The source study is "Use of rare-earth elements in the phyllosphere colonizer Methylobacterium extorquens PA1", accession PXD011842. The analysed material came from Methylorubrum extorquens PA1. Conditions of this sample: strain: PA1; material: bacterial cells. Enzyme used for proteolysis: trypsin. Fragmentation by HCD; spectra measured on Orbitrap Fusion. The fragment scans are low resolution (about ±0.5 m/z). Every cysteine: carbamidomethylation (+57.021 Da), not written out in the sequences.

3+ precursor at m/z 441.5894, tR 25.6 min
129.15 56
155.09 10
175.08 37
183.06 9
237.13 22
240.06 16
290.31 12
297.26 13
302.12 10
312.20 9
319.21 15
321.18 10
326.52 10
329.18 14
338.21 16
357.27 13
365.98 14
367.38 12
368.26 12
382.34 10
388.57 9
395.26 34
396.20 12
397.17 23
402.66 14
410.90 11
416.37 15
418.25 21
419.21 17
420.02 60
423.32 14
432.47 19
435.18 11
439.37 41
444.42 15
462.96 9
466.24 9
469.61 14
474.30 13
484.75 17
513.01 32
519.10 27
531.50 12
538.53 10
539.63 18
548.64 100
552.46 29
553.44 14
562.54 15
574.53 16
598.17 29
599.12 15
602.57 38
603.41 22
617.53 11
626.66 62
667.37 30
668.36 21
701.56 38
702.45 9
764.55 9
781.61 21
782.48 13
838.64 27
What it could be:
* AGVASVHVADRIK - secure
Chemical formula: C57H99N19O17; Monoisotopic mass: 1321.7466 Da; Precursor mass error: -0.2 ppm; Explained intensity: 39%; Bond coverage: 10 of 12; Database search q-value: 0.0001; Precursor neutral mass: 1321.746 Da; Residues the ladder does not order: R11-K13
Fragment assignments: 129.15: b2 | 397.17: b9++ | 416.37: y3 | 420.02: y7++ | 469.61: y8++ | 513.01: y9++ | 531.50: y4 | 548.64: y10++ | 598.17: y11++ | 602.57: y5 | 626.66: y12++ | 701.56: y6 | 702.45: y6 iso1 | 838.64: y7